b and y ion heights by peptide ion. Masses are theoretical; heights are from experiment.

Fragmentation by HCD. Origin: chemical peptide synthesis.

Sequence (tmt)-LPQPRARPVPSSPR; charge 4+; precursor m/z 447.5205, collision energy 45
343.254 (999) b1, 543.289 (410) y5, 175.119 (270) y1, 739.410 (190) y7, 446.236 (180) y4, 272.172 (110) y2,
568.366 (100) b3, 359.204 (60) y3, 482.276 (60) y13^3, 411.263 (50) b5^2, 446.782 (40) b6^2, 440.307 (30) b2,
483.778 (30) y9^2, 642.357 (30) y6, 382.575 (20) b8^3, 415.598 (20) b9^3, 476.959 (20) b11^3, 722.910 (20) y13^2,
272.148 (10) y5^2, 299.175 (10) y8^3, 407.239 (10) y11^3, 610.355 (10) y11^2, 892.557 (10) b6

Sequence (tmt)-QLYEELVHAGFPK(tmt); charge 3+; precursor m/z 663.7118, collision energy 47
473.328 (999) y2, 358.229 (549) b1, 892.461 (519) b5, 471.313 (450) b2, 763.419 (350) b4, 376.276 (280) y1,
634.376 (250) b3, 1005.545 (150) b6, 677.418 (120) y4, 748.456 (110) y5, 120.081 (70) imm F, 620.397 (50) y3,
1104.614 (40) b7, 237.168 (20) y2^2, 885.514 (10) y6

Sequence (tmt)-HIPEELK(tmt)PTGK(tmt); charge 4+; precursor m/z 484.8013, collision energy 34
631.398 (999) y4, 480.313 (939) b2, 367.229 (899) b1, 494.831 (420) y5^2, 615.895 (280) y7^2, 653.400 (250) b7^2,
316.202 (240) y4^2, 534.345 (230) y3, 418.229 (220) b5^2, 433.297 (220) y2, 551.373 (210) y6^2, 728.942 (190) y9^2,
680.416 (180) y8^2, 435.936 (160) b7^3, 353.708 (130) b4^2, 835.451 (80) b5, 486.297 (60) y9^3, 289.187 (40) b3^2,
376.276 (40) y1, 706.409 (40) b4, 184.118 (30) b1^2, 240.660 (30) b2^2, 474.771 (20) b6^2

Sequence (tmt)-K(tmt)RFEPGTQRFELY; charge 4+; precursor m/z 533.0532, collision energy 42
182.081 (999) y1, 612.349 (859) b11^3, 340.552 (649) b4^3, 520.312 (500) b9^3, 510.324 (460) b4^2, 701.914 (250) b8^2,
248.515 (210) b2^3, 569.335 (190) b10^3, 587.361 (150) b6^2, 372.268 (140) b2^2, 468.278 (140) b8^3, 637.885 (140) b7^2,
1110.558 (120) y9, 294.218 (100) b1^2, 425.592 (100) b7^3, 295.165 (90) y2, 372.903 (80) b5^3, 391.910 (70) b6^3,
855.436 (60) y6, 297.537 (50) b3^3, 727.377 (50) y5, 1013.505 (50) y8, 956.484 (40) y7, 445.802 (30) b3^2,
558.850 (30) b5^2

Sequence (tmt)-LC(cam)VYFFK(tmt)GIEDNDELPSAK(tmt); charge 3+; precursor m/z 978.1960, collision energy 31
631.398 (999) y4, 915.997 (624) b11^2, 1030.532 (500) b13^2, 1151.595 (500) b15^2, 1095.053 (375) b14^2, 343.254 (250) b1,
708.909 (250) b7^2, 858.483 (250) b10^2, 873.524 (250) y6, 1102.594 (250) y8, 376.276 (125) y1, 602.353 (125) b3,
744.482 (125) y5, 793.962 (125) b9^2, 1166.117 (125) y16^2, 1295.667 (125) y18^2